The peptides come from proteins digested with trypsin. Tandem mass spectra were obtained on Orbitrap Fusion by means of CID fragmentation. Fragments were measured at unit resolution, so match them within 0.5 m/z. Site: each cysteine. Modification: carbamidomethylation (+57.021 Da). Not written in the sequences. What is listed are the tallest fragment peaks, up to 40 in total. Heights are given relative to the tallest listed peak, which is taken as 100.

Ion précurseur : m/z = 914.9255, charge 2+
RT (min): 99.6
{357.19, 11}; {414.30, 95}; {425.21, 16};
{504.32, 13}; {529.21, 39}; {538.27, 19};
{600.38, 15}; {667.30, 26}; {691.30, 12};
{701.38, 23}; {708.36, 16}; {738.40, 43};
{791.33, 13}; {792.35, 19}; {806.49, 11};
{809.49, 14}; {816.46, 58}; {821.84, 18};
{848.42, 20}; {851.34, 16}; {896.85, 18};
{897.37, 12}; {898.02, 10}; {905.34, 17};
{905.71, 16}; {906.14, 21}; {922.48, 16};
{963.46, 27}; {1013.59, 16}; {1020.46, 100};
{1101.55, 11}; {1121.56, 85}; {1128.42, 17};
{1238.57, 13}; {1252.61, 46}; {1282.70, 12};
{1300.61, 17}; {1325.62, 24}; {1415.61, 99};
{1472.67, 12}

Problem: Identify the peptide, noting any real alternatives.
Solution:
#1 SVLNYMTGFDTADPAAR, confident

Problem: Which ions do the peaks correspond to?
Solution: 1020.46 [y10] | 1415.61 [y13] | 414.30 [y4 or b4] | 1121.56 [y11] | 816.46 [y8] | 1252.61 [y12] | 529.21 [y5] | 963.46 [y9] | 701.38 [y7] | 906.14 [p-18(2+)] | 848.42 [b8-18] | 792.35 [b7-17] | 821.84 [y15(2+)] | 1128.42 [b10] | 1300.61 [b12] | 708.36 [b6] | 1013.59 [b9] | 600.38 [y6] | 809.49 [b7] | 791.33 [b7-18] | 691.30 [b6-17]

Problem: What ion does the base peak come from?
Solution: m/z: 1020.46 | Ion: y10 | Description: the last 10 residues (GFDTADPAAR), charge 1+

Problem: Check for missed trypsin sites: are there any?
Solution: No site was missed.

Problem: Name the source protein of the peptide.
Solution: Uncharacterized protein (AB1Y20_018156, A0AB34JNH8), residues 24 to 40.